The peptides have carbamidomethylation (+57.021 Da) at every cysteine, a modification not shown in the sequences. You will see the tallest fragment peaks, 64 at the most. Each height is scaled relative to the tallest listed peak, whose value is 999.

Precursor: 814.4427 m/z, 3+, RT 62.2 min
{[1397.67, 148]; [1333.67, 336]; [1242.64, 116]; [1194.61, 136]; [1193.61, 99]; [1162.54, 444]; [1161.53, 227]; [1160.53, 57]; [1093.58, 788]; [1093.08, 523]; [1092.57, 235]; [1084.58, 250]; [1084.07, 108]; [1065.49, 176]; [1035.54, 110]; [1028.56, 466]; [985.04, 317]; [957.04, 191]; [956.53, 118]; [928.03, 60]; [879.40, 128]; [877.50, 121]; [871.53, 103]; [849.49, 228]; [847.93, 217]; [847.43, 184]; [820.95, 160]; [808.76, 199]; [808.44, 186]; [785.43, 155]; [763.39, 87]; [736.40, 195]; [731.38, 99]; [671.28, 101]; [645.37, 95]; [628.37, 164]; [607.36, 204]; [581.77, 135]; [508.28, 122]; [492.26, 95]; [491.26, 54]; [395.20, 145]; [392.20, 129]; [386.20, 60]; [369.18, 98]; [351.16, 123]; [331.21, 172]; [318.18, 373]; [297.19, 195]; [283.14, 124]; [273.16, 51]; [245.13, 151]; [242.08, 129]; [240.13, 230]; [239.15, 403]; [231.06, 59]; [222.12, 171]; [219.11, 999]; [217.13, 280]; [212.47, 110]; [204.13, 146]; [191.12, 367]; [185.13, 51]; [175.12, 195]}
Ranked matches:
1. QKESGGHVAGQAIRELITVNGVR and a sodium ion in place of a proton (+21.982 Da), position not fixed by the fragments, 40%
Ion assignments:
ion	m/z
y1	175.12
b2-18	239.15
b2-17	240.13
y3	331.21
b3-17	369.18
b3	386.20
y6	645.37
precursor-18(3+)	808.44
precursor-17(3+)	808.76
y8	871.53
y17(2+)	928.03
y18(2+)	956.53
y18(2+) 13C	957.04
y19(2+)	985.04
y20(2+)	1028.56
y21-18(2+)	1084.07
b21(2+)	1084.58
y21(2+)	1093.08
y21(2+) 13C	1093.58

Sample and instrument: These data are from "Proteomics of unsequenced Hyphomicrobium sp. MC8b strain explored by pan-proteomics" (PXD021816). The sample comes from Hyphomicrobium sp. MC8b. Cell pellets lysed in LDS buffer with bead beating; short SDS-PAGE, single gel band in-gel trypsin digestion; nanoLC C18 90-min gradient on Q Exactive HF, Top20 data-dependent HCD, label-free quantification. Recorded for this sample: strain: MC8b; material: cells; medium: mineral minimal medium; time: exponential phase; genome: PRJEB40967. The proteins underwent trypsin digestion. Analysis was carried out on Q Exactive HF.